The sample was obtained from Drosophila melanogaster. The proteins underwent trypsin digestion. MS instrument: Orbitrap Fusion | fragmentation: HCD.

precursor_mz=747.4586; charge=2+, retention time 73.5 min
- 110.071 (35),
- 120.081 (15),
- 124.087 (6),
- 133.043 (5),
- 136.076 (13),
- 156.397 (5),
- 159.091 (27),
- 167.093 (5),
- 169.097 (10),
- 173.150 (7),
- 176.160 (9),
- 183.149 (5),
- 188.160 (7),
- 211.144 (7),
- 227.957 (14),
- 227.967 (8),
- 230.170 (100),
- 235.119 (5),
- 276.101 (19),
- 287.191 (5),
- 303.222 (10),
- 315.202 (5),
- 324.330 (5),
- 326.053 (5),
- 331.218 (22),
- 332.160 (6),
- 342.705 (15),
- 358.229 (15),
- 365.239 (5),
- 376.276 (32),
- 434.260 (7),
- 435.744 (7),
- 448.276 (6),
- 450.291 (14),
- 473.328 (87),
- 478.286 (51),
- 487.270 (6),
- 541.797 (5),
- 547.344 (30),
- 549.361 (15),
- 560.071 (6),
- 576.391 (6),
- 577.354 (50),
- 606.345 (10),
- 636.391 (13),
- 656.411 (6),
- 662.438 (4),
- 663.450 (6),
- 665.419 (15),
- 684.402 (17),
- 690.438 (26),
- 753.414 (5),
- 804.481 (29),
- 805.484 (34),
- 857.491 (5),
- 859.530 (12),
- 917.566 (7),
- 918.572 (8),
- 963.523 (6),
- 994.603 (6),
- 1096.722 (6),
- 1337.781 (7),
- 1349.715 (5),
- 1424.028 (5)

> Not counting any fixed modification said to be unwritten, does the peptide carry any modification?
Yes. Present: a TMT 6/10/11-plex tag on the N-terminus and a TMT 6/10/11-plex tag on K9.

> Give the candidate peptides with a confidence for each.
[TMT6plex]-TFVLPAYPK[TMT6plex]
Probability: 99%
Alternatives: none close

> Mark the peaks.
- 120.081: immonium F
- 136.076: immonium Y
- 169.097: int(PA)
- 183.149: int(LP-CO)
- 211.144: int(LP)
- 230.170: cleaved tag
- 303.222: a1
- 331.218: b1
- 332.160: int(PAY)
- 376.276: y1
- 450.291: a2
- 473.328: y2
- 478.286: b2
- 549.361: a3
- 577.354: b3
- 636.391: y3
- 690.438: b4
- 804.481: y5
- 917.566: y6

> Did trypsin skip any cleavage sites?
It has none.

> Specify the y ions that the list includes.
y1, y2, y3, y5 and y6.

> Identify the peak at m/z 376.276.
The m/z 376.276 peak is y1, meaning the last residue (K), charge 1+.